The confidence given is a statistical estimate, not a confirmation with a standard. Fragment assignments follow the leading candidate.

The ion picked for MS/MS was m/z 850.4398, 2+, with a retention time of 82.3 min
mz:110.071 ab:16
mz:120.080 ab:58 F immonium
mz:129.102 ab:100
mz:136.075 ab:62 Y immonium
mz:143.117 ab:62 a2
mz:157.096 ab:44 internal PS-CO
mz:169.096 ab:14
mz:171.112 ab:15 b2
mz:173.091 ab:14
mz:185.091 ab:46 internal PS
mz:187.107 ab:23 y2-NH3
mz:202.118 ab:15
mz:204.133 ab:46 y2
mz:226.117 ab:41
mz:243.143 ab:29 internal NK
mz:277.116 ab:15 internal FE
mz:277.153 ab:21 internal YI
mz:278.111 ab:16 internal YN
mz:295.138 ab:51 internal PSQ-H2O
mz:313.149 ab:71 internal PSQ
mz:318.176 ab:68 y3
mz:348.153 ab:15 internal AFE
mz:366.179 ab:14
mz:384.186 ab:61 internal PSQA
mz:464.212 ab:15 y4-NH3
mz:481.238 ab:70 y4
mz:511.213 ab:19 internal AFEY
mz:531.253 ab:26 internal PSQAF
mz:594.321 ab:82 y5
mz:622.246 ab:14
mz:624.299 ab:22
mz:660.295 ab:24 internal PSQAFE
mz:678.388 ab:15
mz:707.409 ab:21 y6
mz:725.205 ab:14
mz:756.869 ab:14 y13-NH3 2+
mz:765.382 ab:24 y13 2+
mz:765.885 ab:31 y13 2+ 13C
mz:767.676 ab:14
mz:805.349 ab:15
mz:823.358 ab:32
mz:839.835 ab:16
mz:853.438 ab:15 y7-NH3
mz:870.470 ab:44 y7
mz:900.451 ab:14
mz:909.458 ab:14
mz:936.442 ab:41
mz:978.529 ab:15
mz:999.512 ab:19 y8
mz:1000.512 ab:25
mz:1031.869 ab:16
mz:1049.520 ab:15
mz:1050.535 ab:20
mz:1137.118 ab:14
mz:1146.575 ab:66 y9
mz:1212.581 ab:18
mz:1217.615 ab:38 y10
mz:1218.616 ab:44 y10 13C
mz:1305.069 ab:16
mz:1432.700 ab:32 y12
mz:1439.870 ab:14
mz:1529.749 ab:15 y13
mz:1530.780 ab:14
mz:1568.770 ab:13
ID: GLPSQAFEYILYNKG [confident]
Modified residues: none | Calculated monoisotopic mass: 1698.8617 Da | Precursor mass error: +2.0 ppm | Protein: Pro-cathepsin H (CTSH, P09668) | Residues: 184-198 | Neutral mass: 1698.865 Da | Order not shown by the fragments: G1-L2, S4-Q5, K14-G15

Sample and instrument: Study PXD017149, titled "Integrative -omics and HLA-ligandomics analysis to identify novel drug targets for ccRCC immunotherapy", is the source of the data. Source species: Homo sapiens. Sample preparation did not include digestion with a protease. How were the spectra acquired? On LTQ Orbitrap, using HCD.